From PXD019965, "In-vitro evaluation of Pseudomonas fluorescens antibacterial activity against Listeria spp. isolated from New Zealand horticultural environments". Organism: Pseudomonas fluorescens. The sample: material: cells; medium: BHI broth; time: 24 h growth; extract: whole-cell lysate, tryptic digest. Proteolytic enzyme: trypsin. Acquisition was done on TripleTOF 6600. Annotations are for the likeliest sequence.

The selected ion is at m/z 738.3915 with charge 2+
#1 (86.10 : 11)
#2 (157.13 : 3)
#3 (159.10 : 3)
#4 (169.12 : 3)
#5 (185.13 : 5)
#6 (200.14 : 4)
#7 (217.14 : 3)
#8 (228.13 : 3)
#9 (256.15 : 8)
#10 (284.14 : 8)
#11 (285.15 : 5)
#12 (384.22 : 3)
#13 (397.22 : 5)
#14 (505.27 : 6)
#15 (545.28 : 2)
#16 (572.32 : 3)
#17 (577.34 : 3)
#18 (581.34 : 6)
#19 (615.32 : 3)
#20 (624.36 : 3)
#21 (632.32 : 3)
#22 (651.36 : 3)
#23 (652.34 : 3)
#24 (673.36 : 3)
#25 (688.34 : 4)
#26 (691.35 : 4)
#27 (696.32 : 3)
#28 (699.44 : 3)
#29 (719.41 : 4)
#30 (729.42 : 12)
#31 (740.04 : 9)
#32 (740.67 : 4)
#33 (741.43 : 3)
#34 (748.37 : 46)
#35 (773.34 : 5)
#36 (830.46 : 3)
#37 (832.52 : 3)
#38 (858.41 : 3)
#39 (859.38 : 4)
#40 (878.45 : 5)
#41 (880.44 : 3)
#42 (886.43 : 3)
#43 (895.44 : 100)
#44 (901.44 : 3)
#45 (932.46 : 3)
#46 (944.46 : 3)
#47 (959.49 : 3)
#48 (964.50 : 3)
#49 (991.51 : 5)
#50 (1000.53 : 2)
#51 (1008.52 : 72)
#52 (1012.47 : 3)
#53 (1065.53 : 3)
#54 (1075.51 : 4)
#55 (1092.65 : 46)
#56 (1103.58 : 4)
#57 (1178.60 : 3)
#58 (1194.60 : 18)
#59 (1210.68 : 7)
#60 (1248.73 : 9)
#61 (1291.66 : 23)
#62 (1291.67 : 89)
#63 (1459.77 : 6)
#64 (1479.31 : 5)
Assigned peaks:
y4 505.27
y5 691.35
y6 748.37
y7 895.44
y8 1008.52
y9 1194.60
y10 1291.66
b2 185.13
b5 581.34
a2 157.13
int(IPW) 397.22
imm. L/I 86.10
Top hit: AIPWIFGWTQTR, probability 0.99
Modified residues: none
Formula: C72H102N18O16
Monoisotopic mass: 1474.7721 Da
Mass error: -2.5 ppm
Bonds covered: 7 of 11
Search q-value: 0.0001
Organism: Pseudomonas fluorescens